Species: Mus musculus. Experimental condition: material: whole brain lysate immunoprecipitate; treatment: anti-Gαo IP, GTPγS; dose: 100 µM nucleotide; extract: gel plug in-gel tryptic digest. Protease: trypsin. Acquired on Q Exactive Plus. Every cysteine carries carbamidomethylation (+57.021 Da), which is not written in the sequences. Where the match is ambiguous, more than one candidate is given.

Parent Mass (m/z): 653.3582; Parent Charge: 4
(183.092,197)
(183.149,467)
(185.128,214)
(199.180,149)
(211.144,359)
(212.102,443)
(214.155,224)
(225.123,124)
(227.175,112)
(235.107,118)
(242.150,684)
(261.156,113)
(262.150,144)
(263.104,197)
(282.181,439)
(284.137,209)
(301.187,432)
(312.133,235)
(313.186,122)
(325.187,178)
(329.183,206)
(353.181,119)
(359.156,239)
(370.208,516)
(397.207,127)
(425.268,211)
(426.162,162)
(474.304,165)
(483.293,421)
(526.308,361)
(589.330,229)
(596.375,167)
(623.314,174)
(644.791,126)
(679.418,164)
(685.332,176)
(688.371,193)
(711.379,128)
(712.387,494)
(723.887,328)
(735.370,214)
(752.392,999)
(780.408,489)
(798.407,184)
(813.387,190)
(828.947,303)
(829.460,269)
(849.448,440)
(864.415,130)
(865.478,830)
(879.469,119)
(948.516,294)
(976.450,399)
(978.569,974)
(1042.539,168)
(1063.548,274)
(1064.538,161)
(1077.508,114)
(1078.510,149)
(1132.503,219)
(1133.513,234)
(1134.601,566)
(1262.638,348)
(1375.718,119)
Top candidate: LQQIITAADPLAIQADVHWTHIR (99%)
Chemical formula: C118H188N34O33
Calculated monoisotopic mass: 2609.4078 Da
Precursor mass error: -1.6 ppm
Backbone bonds with an ion: 15 of 22
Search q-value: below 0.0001
From protein: [F-actin]-monooxygenase MICAL3 (Mical3, Q8CJ19)
Explained peaks:
(183.092,197) "?"
(183.149,467) "?"
(185.128,214) "?"
(199.180,149) "?"
(211.144,359) "?"
(212.102,443) "?"
(214.155,224) "a2+"
(225.123,124) "b2-NH3+"
(227.175,112) "?"
(235.107,118) "?"
(242.150,684) "b2+"
(261.156,113) "?"
(262.150,144) "?"
(263.104,197) "?"
(282.181,439) "int(PLA)"
(284.137,209) "?"
(301.187,432) "?"
(312.133,235) "?"
(313.186,122) "int(AIQ)"
(325.187,178) "?"
(329.183,206) "?"
(353.181,119) "b3-NH3+"
(359.156,239) "int(TAAD)"
(370.208,516) "b3+"
(397.207,127) "int(ADPL)"
(425.268,211) "y3+"
(426.162,162) "?"
(474.304,165) "?"
(483.293,421) "b4+"
(526.308,361) "y4+"
(589.330,229) "?"
(596.375,167) "b5+"
(623.314,174) "y10-NH3++"
(644.791,126) "?"
(679.418,164) "b6-H2O+"
(685.332,176) "?"
(688.371,193) "y11++"
(711.379,128) "?"
(712.387,494) "y5+"
(723.887,328) "y12++"
(735.370,214) "?"
(752.392,999) "?"
(780.408,489) "?"
(798.407,184) "?"
(813.387,190) "?"
(828.947,303) "y14++"
(829.460,269) "?"
(849.448,440) "y6+"
(864.415,130) "?"
(865.478,830) "?"
(879.469,119) "?"
(948.516,294) "y7+"
(976.450,399) "?"
(978.569,974) "?"
(1042.539,168) "?"
(1063.548,274) "y8+"
(1064.538,161) "?"
(1077.508,114) "?"
(1078.510,149) "?"
(1132.503,219) "?"
(1133.513,234) "?"
(1134.601,566) "y9+"
(1262.638,348) "y10+"
(1375.718,119) "y11+"